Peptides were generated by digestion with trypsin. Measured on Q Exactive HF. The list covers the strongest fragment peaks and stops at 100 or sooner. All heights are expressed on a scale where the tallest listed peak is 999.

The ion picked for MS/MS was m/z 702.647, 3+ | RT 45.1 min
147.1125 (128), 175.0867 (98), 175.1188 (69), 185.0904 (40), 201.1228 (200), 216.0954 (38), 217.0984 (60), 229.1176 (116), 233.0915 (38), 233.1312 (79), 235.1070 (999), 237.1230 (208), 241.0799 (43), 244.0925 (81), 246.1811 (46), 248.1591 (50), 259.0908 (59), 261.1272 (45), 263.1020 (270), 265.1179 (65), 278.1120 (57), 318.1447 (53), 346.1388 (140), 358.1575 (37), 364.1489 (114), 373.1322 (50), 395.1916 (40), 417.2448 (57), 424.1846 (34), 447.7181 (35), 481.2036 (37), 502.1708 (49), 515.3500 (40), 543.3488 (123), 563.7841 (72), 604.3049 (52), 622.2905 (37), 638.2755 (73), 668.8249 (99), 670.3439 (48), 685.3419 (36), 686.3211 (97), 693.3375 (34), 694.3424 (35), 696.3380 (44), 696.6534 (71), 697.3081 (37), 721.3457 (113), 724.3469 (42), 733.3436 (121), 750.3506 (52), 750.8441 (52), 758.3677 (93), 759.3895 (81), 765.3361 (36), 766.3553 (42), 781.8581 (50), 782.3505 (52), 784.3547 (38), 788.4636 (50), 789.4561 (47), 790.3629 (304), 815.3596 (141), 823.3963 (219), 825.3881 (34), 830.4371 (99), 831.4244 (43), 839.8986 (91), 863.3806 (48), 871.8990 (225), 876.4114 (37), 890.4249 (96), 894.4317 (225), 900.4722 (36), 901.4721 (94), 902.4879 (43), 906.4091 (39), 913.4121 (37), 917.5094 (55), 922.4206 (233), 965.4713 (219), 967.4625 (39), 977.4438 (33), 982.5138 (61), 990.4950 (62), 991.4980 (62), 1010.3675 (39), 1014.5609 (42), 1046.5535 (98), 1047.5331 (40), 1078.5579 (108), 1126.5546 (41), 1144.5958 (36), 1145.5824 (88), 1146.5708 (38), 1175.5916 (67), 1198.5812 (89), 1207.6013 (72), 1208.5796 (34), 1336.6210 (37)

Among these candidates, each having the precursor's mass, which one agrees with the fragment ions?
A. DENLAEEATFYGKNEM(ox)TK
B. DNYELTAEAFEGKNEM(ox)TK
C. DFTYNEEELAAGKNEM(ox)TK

C = DFTYNEEELAAGKNEM(ox)TK. Count the b and y ions that match: 6 for A, 5 for B and 19 for C.

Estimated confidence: confident, 99%
Explained peaks:
y1: 147.11
internal NE-CO: 216.10
a2: 235.11
internal TY-CO: 237.12
internal EE-H2O: 241.08
internal NE: 244.09
y2: 248.16
internal EE: 259.09
b2: 263.10
internal TY: 265.12
internal YN: 278.11
b3-H2O: 346.14
b3: 364.15
internal NEE: 373.13
y3: 395.19
y8 2+: 447.72
y11 2+: 604.30
y5: 638.28
y12 2+: 668.82
prec-H2O 3+: 696.65
y13-H2O 2+: 724.35
y13 2+: 733.34
y14-CH4SO 2+: 758.37
y14-NH3 2+: 781.86
y14 2+: 790.36
y7: 823.40
y8-CH4SO: 830.44
y15-CH4SO 2+: 839.90
y15-NH3 2+: 863.38
y15 2+: 871.90
y8-H2O: 876.41
y16-CH4SO 2+: 890.42
y8: 894.43
y9-CH4SO: 901.47
y16-H2O 2+: 913.41
y16 2+: 922.42
y9: 965.47
b8-H2O: 1010.37
y10-CH4SO: 1014.56
y10: 1078.56
y11: 1207.60
y12: 1336.62